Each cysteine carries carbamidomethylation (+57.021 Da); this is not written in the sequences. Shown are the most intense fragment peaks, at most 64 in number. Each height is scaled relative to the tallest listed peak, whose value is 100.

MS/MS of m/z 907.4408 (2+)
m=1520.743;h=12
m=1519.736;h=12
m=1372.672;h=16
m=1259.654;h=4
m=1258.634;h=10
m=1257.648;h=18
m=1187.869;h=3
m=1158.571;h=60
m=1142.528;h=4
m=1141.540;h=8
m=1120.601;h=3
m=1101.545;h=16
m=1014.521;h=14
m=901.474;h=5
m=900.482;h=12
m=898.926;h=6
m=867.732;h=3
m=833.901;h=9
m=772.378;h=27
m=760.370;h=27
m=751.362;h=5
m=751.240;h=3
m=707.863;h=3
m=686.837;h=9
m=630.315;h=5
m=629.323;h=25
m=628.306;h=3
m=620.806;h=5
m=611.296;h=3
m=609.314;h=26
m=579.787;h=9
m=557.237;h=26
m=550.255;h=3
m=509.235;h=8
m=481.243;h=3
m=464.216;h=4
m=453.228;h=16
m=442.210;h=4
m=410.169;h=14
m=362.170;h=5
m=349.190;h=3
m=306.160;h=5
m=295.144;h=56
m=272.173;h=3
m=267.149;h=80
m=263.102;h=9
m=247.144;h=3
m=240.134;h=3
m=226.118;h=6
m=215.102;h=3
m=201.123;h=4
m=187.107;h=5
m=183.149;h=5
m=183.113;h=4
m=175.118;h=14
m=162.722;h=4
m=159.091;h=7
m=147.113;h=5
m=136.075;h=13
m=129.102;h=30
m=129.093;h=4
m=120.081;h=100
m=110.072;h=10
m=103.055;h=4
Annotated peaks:
- immonium F, 120.081
- a2, 267.149
- y10, 1158.571
- b2, 295.144
- y6, 772.378
- y13++, 760.370
- y5, 609.314
- b4, 557.237
- y11++, 629.323
- y11, 1257.648
- y9, 1101.545
- y3, 453.228
- y12, 1372.672
- y1, 175.118
- internal FFD, 410.169
- y8, 1014.521
- immonium Y, 136.075
- y13 iso1, 1520.743
- y7, 900.482
- y13, 1519.736
- y12++, 686.837
- y14++, 833.901
- y10++, 579.787
- internal FD, 263.102
- y10-NH3, 1141.540
- internal FFDV, 509.235
- p-NH3++, 898.926
- y13-H2O++, 751.362
- y11-NH3++, 620.806
- y2, 306.160
- internal DV-CO, 187.107
- internal FDV, 362.170
- b3, 442.210
- internal VF, 247.144
- internal DV, 215.102
Putative peptide: FFFDVGSNKYGVFMR
Confidence: near certain, 99%
Formula: C87H120N20O21S | Calculated monoisotopic mass: 1812.8658 Da | Precursor error: +0.7 ppm | Backbone bonds with an ion: 13 of 14 | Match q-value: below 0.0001 | Taxon: Homo sapiens

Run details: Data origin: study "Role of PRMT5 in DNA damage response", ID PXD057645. This sample is of Homo sapiens origin. Protease used: trypsin. Spectra were recorded on Orbitrap Exploris 240 using HCD fragmentation.